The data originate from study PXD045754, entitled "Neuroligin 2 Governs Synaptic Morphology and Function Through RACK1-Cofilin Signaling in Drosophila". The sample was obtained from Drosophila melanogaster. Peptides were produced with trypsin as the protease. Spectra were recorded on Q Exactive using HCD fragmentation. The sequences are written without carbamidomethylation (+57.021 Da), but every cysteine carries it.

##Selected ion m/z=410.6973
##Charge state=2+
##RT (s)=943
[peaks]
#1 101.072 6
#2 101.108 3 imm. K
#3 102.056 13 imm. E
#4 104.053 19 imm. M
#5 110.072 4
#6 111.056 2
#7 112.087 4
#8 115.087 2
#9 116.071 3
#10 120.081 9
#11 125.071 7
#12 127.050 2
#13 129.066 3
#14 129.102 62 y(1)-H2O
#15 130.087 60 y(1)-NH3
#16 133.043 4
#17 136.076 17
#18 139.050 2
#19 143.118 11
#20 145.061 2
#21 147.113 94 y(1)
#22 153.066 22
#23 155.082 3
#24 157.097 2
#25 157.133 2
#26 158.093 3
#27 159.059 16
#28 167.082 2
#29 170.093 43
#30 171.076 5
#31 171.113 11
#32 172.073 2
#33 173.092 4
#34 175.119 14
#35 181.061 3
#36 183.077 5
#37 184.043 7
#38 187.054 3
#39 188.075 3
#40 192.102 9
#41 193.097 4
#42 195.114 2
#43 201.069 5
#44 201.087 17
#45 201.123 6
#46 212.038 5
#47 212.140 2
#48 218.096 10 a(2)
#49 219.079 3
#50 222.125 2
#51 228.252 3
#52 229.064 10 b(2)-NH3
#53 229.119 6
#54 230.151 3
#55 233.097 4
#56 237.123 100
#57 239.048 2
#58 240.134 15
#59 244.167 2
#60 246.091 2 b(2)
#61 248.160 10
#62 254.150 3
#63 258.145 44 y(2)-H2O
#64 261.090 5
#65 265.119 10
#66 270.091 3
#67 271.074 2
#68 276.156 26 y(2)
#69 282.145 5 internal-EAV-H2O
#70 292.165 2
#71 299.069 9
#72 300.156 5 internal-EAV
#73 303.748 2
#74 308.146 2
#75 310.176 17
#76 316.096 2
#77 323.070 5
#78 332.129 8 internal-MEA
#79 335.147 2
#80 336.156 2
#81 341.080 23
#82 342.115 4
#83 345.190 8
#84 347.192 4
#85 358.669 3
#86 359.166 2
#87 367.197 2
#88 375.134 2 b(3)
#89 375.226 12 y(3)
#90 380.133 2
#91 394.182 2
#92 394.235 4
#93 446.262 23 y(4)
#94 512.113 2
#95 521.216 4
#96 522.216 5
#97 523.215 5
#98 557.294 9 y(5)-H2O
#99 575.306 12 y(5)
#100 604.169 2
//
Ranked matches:
1. NMEAVEK	98%
Chemical formula: C33H57N9O13S
Theoretical neutral mass: 819.3797 Da
Mass error: +0.5 ppm
Matched intensity: 43%
Cleavages seen: 5 of 6
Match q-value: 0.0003
Residues the ladder does not order: N1-M2